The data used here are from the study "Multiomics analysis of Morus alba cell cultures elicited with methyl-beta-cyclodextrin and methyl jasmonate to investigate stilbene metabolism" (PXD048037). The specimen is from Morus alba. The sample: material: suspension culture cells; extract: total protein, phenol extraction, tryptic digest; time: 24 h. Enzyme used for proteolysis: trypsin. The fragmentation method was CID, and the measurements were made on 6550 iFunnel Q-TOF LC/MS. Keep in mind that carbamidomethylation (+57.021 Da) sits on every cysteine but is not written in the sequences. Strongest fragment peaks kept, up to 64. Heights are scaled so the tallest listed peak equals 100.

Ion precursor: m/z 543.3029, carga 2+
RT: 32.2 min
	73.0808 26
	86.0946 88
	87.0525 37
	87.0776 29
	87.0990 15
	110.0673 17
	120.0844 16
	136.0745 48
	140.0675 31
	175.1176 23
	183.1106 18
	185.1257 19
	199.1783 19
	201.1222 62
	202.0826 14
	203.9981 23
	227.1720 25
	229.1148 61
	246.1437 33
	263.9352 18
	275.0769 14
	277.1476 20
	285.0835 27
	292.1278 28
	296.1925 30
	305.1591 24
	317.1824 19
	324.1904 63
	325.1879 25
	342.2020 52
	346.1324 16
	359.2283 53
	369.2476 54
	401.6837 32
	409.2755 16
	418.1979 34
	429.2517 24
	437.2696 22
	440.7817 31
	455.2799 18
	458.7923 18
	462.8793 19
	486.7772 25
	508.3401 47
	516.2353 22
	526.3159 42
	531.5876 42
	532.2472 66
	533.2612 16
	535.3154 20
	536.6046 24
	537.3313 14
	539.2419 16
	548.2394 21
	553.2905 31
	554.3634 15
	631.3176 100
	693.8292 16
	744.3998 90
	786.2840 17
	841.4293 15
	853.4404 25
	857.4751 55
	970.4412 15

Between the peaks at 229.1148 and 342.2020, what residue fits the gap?
Delta = 113.0872; match: leucine or isoleucine (L/I) (residue mass 113.0841).

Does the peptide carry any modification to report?
No, there is none to report.

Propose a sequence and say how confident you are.
#1 EVILVNQDR - 99%

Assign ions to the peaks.
175.1176 y1
418.1979 y3
532.2472 y4
631.3176 y5
744.3998 y6
857.4751 y7
429.2517 y7(2+)
229.1148 b2
342.2020 b3
455.2799 b4
554.3634 b5
324.1904 b3-H2O
437.2696 b4-H2O
201.1222 a2
86.0946 Imm-L/I
87.0990 Imm-L/I 13C